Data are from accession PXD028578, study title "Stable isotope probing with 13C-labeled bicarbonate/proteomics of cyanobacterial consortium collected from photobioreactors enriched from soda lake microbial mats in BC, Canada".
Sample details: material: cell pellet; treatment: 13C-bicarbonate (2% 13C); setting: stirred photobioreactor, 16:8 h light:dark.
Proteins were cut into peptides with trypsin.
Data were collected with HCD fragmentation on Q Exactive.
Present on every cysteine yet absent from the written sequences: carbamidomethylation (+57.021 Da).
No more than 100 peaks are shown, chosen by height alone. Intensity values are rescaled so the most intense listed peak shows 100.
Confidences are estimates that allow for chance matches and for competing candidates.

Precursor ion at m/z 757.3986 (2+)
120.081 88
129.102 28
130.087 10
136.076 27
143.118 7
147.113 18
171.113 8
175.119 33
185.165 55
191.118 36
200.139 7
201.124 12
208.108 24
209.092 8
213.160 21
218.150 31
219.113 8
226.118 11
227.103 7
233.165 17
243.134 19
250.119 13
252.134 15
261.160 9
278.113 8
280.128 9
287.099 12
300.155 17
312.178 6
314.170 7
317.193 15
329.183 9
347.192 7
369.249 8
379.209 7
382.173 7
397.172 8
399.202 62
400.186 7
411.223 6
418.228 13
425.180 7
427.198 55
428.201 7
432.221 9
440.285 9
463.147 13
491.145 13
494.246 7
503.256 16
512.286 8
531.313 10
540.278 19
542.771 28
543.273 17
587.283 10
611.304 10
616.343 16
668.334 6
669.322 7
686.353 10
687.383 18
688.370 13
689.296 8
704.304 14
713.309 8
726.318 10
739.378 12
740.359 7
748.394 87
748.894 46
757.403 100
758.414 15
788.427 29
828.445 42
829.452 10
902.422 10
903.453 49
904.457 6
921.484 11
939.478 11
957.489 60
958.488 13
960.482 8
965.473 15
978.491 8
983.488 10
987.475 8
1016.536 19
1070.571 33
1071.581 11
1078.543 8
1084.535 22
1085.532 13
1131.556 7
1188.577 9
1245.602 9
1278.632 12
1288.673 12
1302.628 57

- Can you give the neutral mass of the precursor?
  A neutral mass of 1512.783 Da follows from (m/z − 1.00728) × 2.

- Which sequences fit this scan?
  QPAFLEAPELAEAK
Certainty: 0.99
Other candidates: n/a

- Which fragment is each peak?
  120.081 → imm(F)
129.102 → y1-H2O+
130.087 → y1-NH3+
147.113 → y1+
191.118 → internal AF-CO
200.139 → y2-H2O+
201.124 → y2-NH3+
208.108 → b2-H2O+
209.092 → b2-NH3+
218.150 → y2+
219.113 → internal AF
226.118 → b2+
227.103 → internal PE
233.165 → internal FL-CO
243.134 → internal LE
261.160 → internal FL
280.128 → b3-NH3+
314.170 → internal LEA
329.183 → y3-H2O+
347.192 → y3+
379.209 → y7++
411.223 → internal LEAP
418.228 → y4+
427.198 → b4-NH3+
428.201 → b4-NH3+ iso1
531.313 → y5+
540.278 → b5-NH3+
611.304 → internal PELAEA
668.334 → b6-H2O+
669.322 → b6-NH3+
686.353 → b6+
739.378 → b7-H2O+
740.359 → b7-NH3+
748.394 → precursor-H2O++
748.894 → precursor-H2O++ iso1
828.445 → y8+
829.452 → y8+ iso1
939.478 → y9-H2O+
957.489 → y9+
958.488 → y9+ iso1
965.473 → b9-H2O+
983.488 → b9+
1070.571 → y10+
1071.581 → y10+ iso1
1078.543 → b10-H2O+
1278.632 → b12-H2O+
1288.673 → y12+